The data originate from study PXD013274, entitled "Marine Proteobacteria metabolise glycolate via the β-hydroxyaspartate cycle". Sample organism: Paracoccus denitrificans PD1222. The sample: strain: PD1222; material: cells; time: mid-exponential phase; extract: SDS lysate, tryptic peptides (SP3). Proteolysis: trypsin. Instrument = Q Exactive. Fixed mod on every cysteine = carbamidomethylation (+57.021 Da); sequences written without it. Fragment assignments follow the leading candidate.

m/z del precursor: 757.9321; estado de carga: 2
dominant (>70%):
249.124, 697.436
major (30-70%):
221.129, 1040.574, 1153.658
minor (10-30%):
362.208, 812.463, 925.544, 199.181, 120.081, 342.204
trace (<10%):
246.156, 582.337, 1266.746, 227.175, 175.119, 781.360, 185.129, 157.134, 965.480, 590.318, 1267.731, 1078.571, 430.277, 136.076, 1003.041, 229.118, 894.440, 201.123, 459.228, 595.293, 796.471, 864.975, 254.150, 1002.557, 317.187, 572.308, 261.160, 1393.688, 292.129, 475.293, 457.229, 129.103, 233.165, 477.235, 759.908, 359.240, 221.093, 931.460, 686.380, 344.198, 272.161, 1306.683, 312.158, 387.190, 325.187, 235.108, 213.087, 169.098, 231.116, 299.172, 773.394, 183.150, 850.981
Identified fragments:
175.12	y1 +R
246.16	y2 +A
359.24	y3 +L
430.28	y4 +A
697.44	y7 +PAV
812.46	y8 +D
925.54	y9 +I
1040.57	y10 +D
1153.66	y11 +I
1266.75	y12 +I
249.12	b2 +TF
362.21	b3 +I
475.29	b4 +I
590.32	b5 +D
231.12	b2-H2O
344.20	b3-H2O
572.31	b5-H2O
221.13	a2
157.13	int(AL-CO)
169.10	int(PA)
185.13	int(AL)
199.18	int(II-CO)
201.12	int(ID-CO)
213.09	int(DP)
227.18	int(II)
229.12	int(ID)
233.17	int(FI-CO)
261.16	int(FI)
342.20	int(IID)
457.23	int(IDID)
120.08	Imm-F
Hits:
* TFIIDIDPAVALAR, 0.99
PTMs: none
Theoretical neutral mass: 1513.8504 Da
Share of listed intensity explained: 83%
Bonds covered: 10 of 13
Residues the ladder does not order: T1-F2, P8-V10